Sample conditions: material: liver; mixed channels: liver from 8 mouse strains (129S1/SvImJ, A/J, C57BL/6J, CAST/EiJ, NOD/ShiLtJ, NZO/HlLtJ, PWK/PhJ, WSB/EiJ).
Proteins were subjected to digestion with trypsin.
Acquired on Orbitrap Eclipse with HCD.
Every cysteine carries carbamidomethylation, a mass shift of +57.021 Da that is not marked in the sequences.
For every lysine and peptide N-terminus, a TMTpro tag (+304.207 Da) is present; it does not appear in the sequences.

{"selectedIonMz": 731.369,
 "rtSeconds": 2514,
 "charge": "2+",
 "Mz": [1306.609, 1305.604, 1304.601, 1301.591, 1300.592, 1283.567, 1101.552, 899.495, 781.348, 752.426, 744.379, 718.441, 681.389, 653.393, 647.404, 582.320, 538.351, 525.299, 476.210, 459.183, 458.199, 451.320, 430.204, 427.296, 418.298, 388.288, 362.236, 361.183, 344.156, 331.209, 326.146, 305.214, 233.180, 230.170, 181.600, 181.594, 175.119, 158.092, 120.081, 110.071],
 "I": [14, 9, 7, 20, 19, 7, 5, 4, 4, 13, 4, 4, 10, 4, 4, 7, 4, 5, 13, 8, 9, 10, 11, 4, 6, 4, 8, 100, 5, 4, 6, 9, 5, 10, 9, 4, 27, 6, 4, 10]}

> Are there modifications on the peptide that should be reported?
The answer is yes: formylation on S8.

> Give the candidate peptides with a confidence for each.
* GYGVAFSS(fo)GER (0.90)

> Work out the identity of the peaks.
- 120.081: Imm-F
- 158.092: y1-17
- 175.119: y1
- 305.214: tag ion
- 344.156: y3-17
- 361.183: y3
- 362.236: b1
- 458.199: y4-18
- 459.183: y4-17
- 476.210: y4
- 525.299: b2
- 582.320: b3
- 653.393: a4
- 681.389: b4
- 752.426: b5
- 781.348: y7
- 899.495: b6
- 1101.552: b8

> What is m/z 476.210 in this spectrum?
m/z 476.210 = y4; the last 4 residues (SGER), charge 1+.

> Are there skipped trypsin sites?
Zero.

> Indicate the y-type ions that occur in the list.
y1, y3, y4 and y7.